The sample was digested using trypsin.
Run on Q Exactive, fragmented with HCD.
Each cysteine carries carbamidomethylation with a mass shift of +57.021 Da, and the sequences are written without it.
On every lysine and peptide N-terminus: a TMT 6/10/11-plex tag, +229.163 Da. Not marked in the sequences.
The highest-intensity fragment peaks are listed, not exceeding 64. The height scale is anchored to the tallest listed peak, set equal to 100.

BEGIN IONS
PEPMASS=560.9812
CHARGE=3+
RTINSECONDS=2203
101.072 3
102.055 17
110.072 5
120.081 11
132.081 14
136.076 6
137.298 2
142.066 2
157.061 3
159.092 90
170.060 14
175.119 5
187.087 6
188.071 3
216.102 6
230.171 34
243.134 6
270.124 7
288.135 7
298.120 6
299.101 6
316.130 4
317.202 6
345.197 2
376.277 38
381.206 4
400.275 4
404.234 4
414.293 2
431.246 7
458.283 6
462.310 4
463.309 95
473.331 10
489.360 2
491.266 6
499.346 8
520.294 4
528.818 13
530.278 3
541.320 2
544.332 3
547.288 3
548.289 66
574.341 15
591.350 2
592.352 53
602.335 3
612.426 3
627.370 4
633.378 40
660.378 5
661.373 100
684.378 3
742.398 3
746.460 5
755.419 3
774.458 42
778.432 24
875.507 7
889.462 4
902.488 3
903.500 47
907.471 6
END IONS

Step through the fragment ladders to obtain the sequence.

Charge 3+ and m/z 560.9812 put the neutral mass of the precursor at 1679.922 Da.

y fragments, read from the C-terminus, starting with one water and one proton (19.018):
y1 376.277: +357.259 = K(+229.16)
y2 463.309: +87.032 = S
y3 592.352: +129.043 = E
y4 778.432: +186.080 = W
y5 907.471: +129.039 = E
Intact peptide (MH+) less the final y ion: 773.46 = a stretch that the mass alone does not identify

We read the b series from the N-terminus, starting from a proton (1.007):
b1 317.202: +316.195 = S with the terminal +229.16
b2 404.234: +87.032 = S
b3 491.266: +87.032 = S
b4 548.289: +57.023 = G
b5 661.373: +113.084 = L/I
b6 774.458: +113.085 = L/I
b7 903.500: +129.042 = E

Match = SSSGLLEWESK, mass (calc.) = 1679.914 Da. These steps cannot tell L from I.

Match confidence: 0.99
Fragment ions: 102.06 [E immonium], 159.09 [W immonium], 230.17 [intact tag], 243.13 [int LE], 288.14 [int EW-28], 298.12 [int EW-18], 316.13 [int EW], 317.20 [b1], 376.28 [y1], 381.21 [y4-17^2], 404.23 [b2], 463.31 [y2], 491.27 [b3], 520.29 [a4], 530.28 [b4-18], 548.29 [b4], 574.34 [y3-18], 592.35 [y3], 633.38 [a5], 661.37 [b5], 746.46 [a6], 774.46 [b6], 778.43 [y4], 875.51 [a7], 889.46 [y5-18], 903.50 [b7], 907.47 [y5]